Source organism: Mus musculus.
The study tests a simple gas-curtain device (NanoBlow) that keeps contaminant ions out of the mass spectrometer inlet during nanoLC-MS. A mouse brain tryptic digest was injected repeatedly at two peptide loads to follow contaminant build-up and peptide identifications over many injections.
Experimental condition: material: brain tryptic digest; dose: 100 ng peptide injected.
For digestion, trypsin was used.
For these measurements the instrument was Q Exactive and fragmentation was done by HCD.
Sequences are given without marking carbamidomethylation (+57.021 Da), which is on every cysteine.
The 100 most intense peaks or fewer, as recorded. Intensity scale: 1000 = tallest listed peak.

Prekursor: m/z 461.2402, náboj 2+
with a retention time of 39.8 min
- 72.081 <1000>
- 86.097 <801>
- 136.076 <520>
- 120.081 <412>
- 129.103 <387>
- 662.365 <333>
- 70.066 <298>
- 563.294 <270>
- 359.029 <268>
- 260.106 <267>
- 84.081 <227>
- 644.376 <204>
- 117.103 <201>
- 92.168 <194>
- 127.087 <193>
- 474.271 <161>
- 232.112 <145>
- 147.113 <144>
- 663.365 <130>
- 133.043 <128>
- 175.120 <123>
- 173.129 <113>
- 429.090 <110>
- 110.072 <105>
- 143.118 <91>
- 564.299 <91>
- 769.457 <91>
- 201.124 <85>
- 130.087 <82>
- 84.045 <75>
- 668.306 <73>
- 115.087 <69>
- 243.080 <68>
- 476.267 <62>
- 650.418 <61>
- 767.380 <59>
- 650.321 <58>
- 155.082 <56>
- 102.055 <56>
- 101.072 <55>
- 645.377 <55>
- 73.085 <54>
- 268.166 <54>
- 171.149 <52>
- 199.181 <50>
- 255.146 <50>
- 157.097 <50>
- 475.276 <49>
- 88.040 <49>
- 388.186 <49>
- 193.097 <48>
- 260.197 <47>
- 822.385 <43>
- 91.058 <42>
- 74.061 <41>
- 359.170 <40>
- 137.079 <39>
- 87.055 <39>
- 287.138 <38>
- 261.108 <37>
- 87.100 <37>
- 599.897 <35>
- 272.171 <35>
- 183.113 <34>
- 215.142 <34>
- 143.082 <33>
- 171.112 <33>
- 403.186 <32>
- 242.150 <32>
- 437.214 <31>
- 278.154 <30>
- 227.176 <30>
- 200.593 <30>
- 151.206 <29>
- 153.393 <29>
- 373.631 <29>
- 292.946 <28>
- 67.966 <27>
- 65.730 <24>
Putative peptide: VCVSGFPR - 99%
Formula: C40H64N12O11S
Theoretical neutral mass: 920.4538 Da
Error: +13.0 ppm
Explained intensity: 38%
Organism: Mus musculus
Precursor neutral mass: 920.466 Da
Order not fixed by the main ion series: G5-F6
Explained peaks: 70.066 Imm-P | 72.081 Imm-V | 73.085 Imm-V 13C | 120.081 Imm-F | 133.043 Imm-C(cam) | 175.120 y1 | 232.112 a2 | 255.146 y2-NH3 | 260.106 b2 | 261.108 b2 13C | 272.171 y2 | 359.170 b3 | 403.186 y7-NH3²⁺ | 476.267 y4 | 563.294 y5 | 564.299 y5 13C | 662.365 y6 | 663.365 y6 13C | 822.385 y7